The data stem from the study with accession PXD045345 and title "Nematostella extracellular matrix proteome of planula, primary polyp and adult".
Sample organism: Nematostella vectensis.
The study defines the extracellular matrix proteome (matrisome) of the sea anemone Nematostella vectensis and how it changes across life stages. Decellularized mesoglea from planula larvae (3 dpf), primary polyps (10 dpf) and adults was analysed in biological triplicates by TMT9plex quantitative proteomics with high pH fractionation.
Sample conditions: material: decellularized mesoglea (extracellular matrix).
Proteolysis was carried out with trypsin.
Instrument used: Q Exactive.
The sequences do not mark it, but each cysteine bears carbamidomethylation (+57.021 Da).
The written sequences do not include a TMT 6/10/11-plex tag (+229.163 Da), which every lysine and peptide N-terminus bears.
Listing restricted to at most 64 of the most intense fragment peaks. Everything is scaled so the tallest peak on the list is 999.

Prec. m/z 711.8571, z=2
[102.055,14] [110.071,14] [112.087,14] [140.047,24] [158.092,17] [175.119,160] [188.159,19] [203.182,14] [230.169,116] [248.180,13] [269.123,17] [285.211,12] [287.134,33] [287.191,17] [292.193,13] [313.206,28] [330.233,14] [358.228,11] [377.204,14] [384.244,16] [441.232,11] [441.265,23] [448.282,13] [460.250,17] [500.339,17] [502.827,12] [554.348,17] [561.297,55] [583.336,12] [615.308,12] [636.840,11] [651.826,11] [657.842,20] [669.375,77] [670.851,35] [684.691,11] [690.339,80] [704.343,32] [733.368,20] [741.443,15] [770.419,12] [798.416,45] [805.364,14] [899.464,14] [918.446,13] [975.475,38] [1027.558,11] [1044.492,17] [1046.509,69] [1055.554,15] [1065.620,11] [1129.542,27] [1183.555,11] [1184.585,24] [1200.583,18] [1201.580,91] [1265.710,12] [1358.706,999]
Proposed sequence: M(ox)AGIDETGVER (confidence 0.99)
Formula: C55[13C]4H100N15[15N]O22S
Calculated mass: 1421.7023 Da
Error: -1.9 ppm
Cleavages seen: 8 of 10
Protein match: Proteasome subunit beta (NEMVEDRAFT_v1g101124, A7S1L2)
Observed mass: 1421.700 Da
Assigned peaks: 175.119 [y1], 460.250 [y4], 561.297 [y5], 690.339 [y6], 805.364 [y7], 918.446 [y8], 975.475 [y9], 1046.509 [y10], 377.204 [b1], 733.368 [b5], 158.092 [y1-NH3], 287.134 [y2-NH3], 384.244 [b2-CH4SO], 441.265 [b3-CH4SO], 554.348 [b4-CH4SO], 669.375 [b5-CH4SO], 798.416 [b6-CH4SO], 899.464 [b7-CH4SO], 1055.554 [b9-CH4SO], 102.055 [Imm-E], 112.087 [Imm-R-NH3], 230.169 [tag ion]